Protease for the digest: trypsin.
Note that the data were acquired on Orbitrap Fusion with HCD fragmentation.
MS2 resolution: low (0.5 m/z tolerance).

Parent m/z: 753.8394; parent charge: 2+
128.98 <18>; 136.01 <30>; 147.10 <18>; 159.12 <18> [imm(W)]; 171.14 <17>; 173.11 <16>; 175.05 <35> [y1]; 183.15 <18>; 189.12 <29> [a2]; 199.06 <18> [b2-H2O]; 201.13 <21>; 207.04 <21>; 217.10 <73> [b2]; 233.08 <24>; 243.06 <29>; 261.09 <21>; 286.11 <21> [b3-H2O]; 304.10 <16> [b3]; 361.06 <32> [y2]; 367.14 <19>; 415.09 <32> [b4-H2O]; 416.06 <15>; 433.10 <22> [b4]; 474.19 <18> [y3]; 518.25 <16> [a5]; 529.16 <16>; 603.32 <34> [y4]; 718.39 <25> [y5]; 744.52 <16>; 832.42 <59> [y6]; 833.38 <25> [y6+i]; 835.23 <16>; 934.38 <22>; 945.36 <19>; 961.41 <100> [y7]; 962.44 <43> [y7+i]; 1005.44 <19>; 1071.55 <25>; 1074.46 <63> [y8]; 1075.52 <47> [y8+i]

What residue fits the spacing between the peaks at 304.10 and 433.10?
gap=129.00; residue=glutamate (E); residue mass=129.04

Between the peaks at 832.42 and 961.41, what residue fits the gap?
Here the gap is 128.99, a match for glutamate (E) with its residue mass of 129.04.

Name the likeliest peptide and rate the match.
1) TDSELENDELWR 0.99

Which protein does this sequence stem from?
Glycolytic genes transcriptional activator GCR2 (GCR2, Q01722), residues 201 to 212.